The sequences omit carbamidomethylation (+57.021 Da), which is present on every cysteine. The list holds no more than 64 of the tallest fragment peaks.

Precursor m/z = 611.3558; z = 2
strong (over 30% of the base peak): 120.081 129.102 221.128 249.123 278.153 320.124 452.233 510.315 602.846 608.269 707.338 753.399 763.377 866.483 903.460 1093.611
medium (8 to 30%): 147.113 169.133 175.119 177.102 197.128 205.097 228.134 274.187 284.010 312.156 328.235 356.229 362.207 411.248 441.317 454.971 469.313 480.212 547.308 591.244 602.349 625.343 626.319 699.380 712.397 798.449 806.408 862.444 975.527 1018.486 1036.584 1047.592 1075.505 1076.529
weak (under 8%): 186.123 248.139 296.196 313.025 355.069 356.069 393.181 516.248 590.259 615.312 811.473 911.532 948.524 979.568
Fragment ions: 175.119 is y1, 274.187 is y2, 411.248 is y3, 510.315 is y4, 625.343 is y5, 753.399 is y6, 866.483 is y7, 979.568 is y8, 1036.584 is y9, 1093.611 is y10, 547.308 is y10(2+), 186.123 is b2, 356.229 is b4, 469.313 is b5, 712.397 is b7, 811.473 is b8, 948.524 is b9, 1047.592 is b10, 328.235 is a4, 441.317 is a5, 602.349 is p-18(2+), 602.846 is p-17(2+), 228.134 is internal GGL
Rank 1: KGGLLQDVHVR
Posterior probability: 0.99
Modified residues: none
Chemical formula: C53H92N18O15
Calculated monoisotopic mass: 1220.6990 Da
Precursor mass error: -1.6 ppm
Backbone bonds with an ion: 10 of 10
Measured neutral mass: 1220.697 Da
Residues the ladder does not order: none

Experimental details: This one is from Homo sapiens. The protein sample was treated with trypsin for digestion. MS2 fragmentation method: HCD.